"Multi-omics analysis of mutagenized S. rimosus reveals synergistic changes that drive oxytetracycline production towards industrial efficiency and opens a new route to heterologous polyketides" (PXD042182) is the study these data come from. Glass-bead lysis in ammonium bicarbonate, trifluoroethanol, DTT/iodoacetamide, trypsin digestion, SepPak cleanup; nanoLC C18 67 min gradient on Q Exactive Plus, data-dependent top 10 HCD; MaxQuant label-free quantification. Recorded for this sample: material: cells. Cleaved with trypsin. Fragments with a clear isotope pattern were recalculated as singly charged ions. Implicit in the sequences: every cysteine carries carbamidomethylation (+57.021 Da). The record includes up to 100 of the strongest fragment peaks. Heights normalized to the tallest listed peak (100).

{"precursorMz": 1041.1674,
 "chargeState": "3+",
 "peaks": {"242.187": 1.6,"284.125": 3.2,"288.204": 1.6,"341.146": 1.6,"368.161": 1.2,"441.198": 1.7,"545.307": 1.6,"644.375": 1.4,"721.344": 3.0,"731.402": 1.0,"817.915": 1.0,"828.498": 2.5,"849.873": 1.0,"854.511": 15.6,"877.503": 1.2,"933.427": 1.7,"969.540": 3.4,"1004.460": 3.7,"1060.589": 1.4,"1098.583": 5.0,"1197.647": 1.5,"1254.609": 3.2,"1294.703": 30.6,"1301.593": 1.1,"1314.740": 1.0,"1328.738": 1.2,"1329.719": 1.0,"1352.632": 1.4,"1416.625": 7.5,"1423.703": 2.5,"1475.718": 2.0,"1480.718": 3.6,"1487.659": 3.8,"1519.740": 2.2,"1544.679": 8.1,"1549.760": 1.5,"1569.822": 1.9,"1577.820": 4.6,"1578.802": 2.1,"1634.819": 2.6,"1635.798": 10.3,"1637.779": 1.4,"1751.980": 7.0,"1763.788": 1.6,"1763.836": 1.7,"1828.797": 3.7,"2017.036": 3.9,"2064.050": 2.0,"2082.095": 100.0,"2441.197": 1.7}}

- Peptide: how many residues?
  It contains 29 residues.

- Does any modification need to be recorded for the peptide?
  Yes. What should be reported: oxidation on M2.

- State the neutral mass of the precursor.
  (m/z − 1.00728) × 3 = 3120.480 Da.

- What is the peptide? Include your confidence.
  IM[Oxidation]VHSHPDAPEADAGPGEPVEDPIVQELR (high)

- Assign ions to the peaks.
  284.125: internal-PDA, 288.204: y2, 341.146: internal-DAGP, 441.198: internal-PVED, 545.307: y4, 644.375: y5, 721.344: b6, 817.915: y15^2, 849.873: b17^2, 854.511: y7, 933.427: b8, 969.540: y8, 1004.460: b9, 1098.583: y9, 1197.647: y10, 1294.703: y11, 1301.593: b12, 1352.632: b13-CH4SO, 1416.625: b13, 1487.659: b14, 1544.679: b15, 1577.820: y14, 1634.819: y15

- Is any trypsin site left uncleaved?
  Count: 0.

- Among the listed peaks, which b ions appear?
  b6, b8, b9, b12, b13, b14, b15 and b17.